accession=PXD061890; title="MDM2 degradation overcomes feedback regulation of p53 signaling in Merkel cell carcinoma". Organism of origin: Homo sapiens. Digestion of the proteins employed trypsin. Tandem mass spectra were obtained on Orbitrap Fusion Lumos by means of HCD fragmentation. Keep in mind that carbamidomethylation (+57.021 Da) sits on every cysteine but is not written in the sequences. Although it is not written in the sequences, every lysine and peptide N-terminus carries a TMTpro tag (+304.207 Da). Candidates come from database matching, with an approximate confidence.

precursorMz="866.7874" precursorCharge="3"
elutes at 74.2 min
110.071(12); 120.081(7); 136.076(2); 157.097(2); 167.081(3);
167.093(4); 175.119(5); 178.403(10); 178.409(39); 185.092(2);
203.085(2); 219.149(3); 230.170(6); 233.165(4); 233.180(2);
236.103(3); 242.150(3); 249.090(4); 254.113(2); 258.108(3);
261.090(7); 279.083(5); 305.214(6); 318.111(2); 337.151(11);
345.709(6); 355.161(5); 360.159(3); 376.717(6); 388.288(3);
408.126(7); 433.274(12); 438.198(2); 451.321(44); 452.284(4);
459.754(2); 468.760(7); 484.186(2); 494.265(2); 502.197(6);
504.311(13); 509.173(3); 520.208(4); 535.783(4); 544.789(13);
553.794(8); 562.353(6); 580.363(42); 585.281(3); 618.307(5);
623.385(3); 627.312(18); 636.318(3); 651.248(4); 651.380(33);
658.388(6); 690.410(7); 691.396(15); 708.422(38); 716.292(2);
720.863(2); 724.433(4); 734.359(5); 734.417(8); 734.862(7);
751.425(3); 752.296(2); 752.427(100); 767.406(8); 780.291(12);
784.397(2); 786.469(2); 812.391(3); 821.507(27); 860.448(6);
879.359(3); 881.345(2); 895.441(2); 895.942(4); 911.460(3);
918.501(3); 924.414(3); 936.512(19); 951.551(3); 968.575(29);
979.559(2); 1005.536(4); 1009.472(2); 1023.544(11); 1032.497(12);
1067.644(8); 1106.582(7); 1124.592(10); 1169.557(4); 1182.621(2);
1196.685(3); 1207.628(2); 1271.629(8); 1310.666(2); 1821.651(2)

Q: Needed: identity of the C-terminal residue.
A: Lysine (K).

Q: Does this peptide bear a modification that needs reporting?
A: Yes, modified as follows: oxidation on M9.

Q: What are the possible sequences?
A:
- QAFTPSSTM[Oxidation]MEVFLQEK (prob. 98%)

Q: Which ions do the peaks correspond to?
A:
m/z 120.081: immonium F
m/z 157.097: int PS-CO
m/z 167.081: int PS-H2O
m/z 185.092: int PS
m/z 242.150: int LQ
m/z 249.090: int TM[Oxidation]
m/z 258.108: int QE
m/z 261.090: int ME
m/z 279.083: int M[Oxidation]M
m/z 305.214: whole tag
m/z 345.709: y3-H2O++
m/z 360.159: int MEV
m/z 408.126: int M[Oxidation]ME
m/z 433.274: b1
m/z 451.321: y1
m/z 504.311: b2
m/z 509.173: int TM[Oxidation]ME
m/z 520.208: int PSSTM[Oxidation]
m/z 562.353: y2-H2O
m/z 580.363: y2
m/z 623.385: a3
m/z 651.248: int PSSTM[Oxidation]M
m/z 651.380: b3
m/z 690.410: y3-H2O
m/z 691.396: y3-NH3
m/z 708.422: y3
m/z 724.433: a4
m/z 734.417: b4-H2O
m/z 752.427: b4
m/z 821.507: y4
m/z 918.501: b6-H2O
m/z 936.512: b6
m/z 951.551: y5-NH3
m/z 968.575: y5
m/z 1005.536: b7-H2O
m/z 1023.544: b7
m/z 1067.644: y6
m/z 1106.582: b8-H2O
m/z 1124.592: b8
m/z 1196.685: y7
m/z 1207.628: b9-CH4SO
m/z 1271.629: b9